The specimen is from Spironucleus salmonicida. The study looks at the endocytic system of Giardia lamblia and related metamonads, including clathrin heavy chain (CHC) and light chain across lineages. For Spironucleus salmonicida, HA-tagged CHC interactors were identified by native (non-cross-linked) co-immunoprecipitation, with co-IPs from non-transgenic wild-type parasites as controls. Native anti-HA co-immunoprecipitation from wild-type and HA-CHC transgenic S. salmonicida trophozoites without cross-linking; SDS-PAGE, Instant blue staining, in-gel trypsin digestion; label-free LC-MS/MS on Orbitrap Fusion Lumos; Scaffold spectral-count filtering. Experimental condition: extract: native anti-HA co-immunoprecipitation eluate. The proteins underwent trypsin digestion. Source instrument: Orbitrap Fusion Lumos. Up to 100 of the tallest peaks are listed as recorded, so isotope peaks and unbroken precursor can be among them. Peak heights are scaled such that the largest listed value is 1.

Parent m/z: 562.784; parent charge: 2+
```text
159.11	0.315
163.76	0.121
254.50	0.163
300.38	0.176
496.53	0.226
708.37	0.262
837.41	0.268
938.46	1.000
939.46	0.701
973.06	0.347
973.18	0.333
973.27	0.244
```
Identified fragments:
a2	159.11
y5	708.37
y6	837.41
y7	938.46
y7 iso1	939.46
Match: SVTEFDWLK 0.90
PTMs: none
Elemental formula: C53H77N11O16
Calculated monoisotopic mass: 1123.5550 Da
Matched intensity: 61%
Backbone bonds with an ion: 3 of 8
Order not fixed by the main ion series: S1-V2, F5-K9